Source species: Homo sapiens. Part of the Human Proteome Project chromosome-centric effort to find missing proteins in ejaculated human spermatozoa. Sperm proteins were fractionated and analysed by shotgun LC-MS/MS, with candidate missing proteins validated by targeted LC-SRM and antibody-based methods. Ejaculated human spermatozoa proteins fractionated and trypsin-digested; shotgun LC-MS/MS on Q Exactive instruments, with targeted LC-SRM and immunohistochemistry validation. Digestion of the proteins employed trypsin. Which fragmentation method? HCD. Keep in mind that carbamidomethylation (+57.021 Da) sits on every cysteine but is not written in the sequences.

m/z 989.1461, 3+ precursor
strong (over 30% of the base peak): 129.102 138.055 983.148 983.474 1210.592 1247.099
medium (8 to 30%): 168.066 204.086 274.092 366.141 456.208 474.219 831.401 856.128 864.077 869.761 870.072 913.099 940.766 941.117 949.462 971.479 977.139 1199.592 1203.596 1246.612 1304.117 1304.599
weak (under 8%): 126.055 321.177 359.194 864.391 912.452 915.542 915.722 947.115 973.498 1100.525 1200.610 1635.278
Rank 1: ETKN[+0.9840]SHQNKGHYQNVVEVREEHSSK (confidence 80%) / ETKNSHQN[+0.9840]KGHYQNVVEVREEHSSK (confidence 5%) / something unlisted (confidence 15%)
The peaks do not settle the modification site.
Measured neutral mass: 2964.416 Da
Assigned peaks (first sequence): 321.177 -> y3, 971.479 -> y8, 1100.525 -> y9, 1199.592 -> y10, 949.462 -> y16++, 1246.612 -> y21++, 1304.117 -> y22++, 359.194 -> b3, 474.219 -> b4, 129.102 -> y1-H2O, 912.452 -> y15-NH3++, 456.208 -> b4-H2O, 983.148 -> precursor-H2O+++, 983.474 -> precursor-NH3+++